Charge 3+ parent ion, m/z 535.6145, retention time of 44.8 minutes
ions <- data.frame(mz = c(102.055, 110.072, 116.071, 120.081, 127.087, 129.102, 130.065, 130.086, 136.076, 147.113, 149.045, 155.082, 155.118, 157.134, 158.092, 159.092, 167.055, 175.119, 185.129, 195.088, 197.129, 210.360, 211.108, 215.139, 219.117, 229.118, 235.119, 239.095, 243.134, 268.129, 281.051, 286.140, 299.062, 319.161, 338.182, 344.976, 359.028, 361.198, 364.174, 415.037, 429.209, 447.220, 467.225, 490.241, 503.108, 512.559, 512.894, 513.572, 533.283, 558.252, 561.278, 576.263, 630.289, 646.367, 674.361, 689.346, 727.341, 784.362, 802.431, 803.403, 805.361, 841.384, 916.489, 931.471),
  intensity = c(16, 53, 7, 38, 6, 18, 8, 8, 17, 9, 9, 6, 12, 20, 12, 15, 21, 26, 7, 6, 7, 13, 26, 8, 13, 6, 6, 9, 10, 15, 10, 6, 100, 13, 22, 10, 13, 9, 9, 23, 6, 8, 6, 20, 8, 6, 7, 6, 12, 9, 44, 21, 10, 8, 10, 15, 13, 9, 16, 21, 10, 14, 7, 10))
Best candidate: RFGEAIELLEQGDK
Posterior probability: 99%
Modified residues: none
Chemical formula: C70H113N19O24
Calculated monoisotopic mass: 1603.8206 Da
Precursor mass error: +0.7 ppm
Explained intensity: 34%
Bond coverage: 10 of 13
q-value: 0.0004
From protein: T-protein (tyrA, P07023)
Position in protein: 323-336
Measured neutral mass: 1603.822 Da
Order not fixed by the main ion series: R1-G3, G12-D13
Peak assignments:
* 102.055 = immonium E
* 120.081 = immonium F
* 129.102 = y1-18
* 130.086 = y1-17
* 147.113 = y1
* 319.161 = y3
* 361.198 = b3
* 429.209 = y4-18
* 447.220 = y4
* 490.241 = b4
* 533.283 = a5
* 558.252 = y5-18
* 561.278 = b5
* 576.263 = y5
* 646.367 = a6
* 674.361 = b6
* 689.346 = y6
* 802.431 = y7
* 803.403 = b7
* 916.489 = b8
* 931.471 = y8

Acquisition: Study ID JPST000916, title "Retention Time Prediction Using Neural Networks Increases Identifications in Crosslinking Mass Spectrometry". The specimen is from Escherichia coli. The study develops a neural network (xiRT) to predict chromatographic retention times of crosslinked peptides and uses them to rescore crosslink identifications. Data come from a DSS-crosslinked E. coli lysate separated by SEC, SCX, hSAX and reversed-phase chromatography, and from a crosslinked Fanconi anaemia monoubiquitin ligase complex separated by SCX and reversed phase. Conditions of this sample: strain: K-12 BW25113; material: cell lysate (soluble high molecular weight proteome); treatment: crosslinked with disuccinimidyl suberate; extract: SEC fractions pooled, SCX and hSAX fractionation; fraction: SCX 18, hSAX 10. Proteins were proteolysed with trypsin. The mass spectrometer was Q Exactive.